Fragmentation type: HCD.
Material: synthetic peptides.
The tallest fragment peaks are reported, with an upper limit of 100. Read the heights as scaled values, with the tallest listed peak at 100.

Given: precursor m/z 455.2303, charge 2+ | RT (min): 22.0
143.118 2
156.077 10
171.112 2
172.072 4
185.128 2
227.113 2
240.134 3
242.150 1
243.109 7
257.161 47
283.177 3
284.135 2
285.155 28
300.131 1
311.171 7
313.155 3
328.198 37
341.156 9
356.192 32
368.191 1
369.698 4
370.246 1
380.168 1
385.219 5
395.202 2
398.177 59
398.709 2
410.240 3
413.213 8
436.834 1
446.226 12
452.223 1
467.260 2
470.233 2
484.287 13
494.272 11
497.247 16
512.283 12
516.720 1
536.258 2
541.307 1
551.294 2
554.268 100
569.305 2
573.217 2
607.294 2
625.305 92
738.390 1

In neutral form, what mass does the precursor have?
908.446 Da, calculated as (m/z − 1.00728) × 2.

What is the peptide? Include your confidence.
GGGLAGVGGGAH
Estimated confidence: secure, 99%
Next best: -

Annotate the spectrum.
y1	156.077
y2	227.113
y3	284.135
y4	341.156
y5	398.177
y6	497.247
y7	554.268
y8	625.305
y8²⁺	313.155
y9	738.390
y9²⁺	369.698
b3	172.072
b4	285.155
b5	356.192
b6	413.213
b7	512.283
b8	569.305
b6-H2O	395.202
b7-H2O	494.272
b8-H2O	551.294
a4	257.161
a5	328.198
a6	385.219
a7	484.287
a8	541.307
parent-H2O²⁺	446.226
int. GL-CO	143.118
int. GL	171.112
int. LA	185.128
int. GLA	242.150
int. GGGA	243.109